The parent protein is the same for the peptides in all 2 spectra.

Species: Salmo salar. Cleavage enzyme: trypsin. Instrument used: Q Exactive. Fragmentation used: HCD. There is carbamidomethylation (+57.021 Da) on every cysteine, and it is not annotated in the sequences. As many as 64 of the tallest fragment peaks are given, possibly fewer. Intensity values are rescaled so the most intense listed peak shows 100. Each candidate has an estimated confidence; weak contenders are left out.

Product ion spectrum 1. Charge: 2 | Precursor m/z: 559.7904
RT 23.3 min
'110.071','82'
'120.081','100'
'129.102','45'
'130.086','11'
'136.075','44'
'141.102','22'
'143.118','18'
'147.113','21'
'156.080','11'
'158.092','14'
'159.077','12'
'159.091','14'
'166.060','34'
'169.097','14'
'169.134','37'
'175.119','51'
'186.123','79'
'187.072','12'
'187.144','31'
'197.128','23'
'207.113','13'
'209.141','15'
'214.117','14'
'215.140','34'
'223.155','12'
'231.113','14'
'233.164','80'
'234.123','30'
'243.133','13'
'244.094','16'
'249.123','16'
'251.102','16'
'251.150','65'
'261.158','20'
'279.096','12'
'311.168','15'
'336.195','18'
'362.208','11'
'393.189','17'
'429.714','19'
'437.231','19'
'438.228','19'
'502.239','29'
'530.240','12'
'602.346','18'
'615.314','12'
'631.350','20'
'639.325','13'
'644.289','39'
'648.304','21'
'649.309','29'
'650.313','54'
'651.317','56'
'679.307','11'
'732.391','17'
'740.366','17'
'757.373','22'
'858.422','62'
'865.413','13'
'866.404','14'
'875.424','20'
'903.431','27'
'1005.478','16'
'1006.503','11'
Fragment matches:
immonium H 110.071
immonium F 120.081
y1-NH3+ 158.092
y1+ 175.119
a2+ 233.164
b2+ 261.158
b3+ 362.208
y3+ 393.189
y7++ 429.714
y4+ 530.240
y5+ 644.289
y6+ 757.373
y7+ 858.422
y8+ 1005.478
Best hit: IFTLNHSMR
How sure: 0.99

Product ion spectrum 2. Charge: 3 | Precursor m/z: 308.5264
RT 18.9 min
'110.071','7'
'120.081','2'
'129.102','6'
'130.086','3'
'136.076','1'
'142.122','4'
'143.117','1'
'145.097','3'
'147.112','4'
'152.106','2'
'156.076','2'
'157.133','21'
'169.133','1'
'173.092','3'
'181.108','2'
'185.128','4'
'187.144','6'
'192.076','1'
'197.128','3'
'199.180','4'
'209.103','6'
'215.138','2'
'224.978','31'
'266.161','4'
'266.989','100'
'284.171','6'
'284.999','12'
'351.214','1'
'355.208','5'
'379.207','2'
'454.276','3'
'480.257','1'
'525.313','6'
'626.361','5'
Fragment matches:
immonium H 110.071
y1-H2O+ 129.102
y1-NH3+ 130.086
y1+ 147.112
a2+ 157.133
b2+ 185.128
y2-H2O+ 266.161
y2+ 284.171
y3+ 355.208
internal-AVAH 379.207
y4+ 454.276
y5+ 525.313
y6+ 626.361
Best hit: ALLTAVAHK
How sure: 0.99

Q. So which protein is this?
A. Complement C4 (LOC106573398, A0ABM3EVL7).